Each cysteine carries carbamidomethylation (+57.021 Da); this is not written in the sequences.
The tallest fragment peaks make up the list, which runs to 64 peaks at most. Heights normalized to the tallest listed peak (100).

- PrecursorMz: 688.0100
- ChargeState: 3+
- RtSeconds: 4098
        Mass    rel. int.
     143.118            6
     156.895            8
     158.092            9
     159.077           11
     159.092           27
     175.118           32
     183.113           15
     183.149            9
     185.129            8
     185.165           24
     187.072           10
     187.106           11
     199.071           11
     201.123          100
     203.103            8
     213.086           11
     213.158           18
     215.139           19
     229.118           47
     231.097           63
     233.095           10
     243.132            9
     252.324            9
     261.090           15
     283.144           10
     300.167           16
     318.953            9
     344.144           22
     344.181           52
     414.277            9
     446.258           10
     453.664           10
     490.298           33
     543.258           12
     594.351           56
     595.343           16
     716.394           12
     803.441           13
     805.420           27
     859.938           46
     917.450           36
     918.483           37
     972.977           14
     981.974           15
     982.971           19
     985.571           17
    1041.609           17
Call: VEDASEEDLRIWETLTR
Chance of being right: 99%
Modifications: none
Calculated monoisotopic mass: 2061.0015 Da
Share of listed intensity explained: 64%
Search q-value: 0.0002
Source protein: Alpha-aminoadipate reductase (MMYC01_203516, A0A175W7A4)
Protein positions: 617-633
Measured neutral mass: 2061.008 Da
Order not fixed by the main ion series: A4-D8, L9-I11, W12-E13, T14-T16
Peaks accounted for: a2 201.123, int ET 231.097, y9++ 594.351, int ETL 344.181, b2 229.118, y14++ 859.938, y15++ 917.450, y4 490.298, y1 175.118, imm. W 159.092, y6 805.420, b3 344.144, int TL 215.139, y16++ 981.974, y16-H2O++ 972.977, int AS 159.077, int ET-H2O 213.086, int DA 187.072, y1-NH3 158.092, int ET-CO 203.103

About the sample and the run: Organism(s): Madurella mycetomatis. Proteins were cut into peptides with trypsin. The peptide ions were fragmented by HCD; the mass spectrometer was Q Exactive.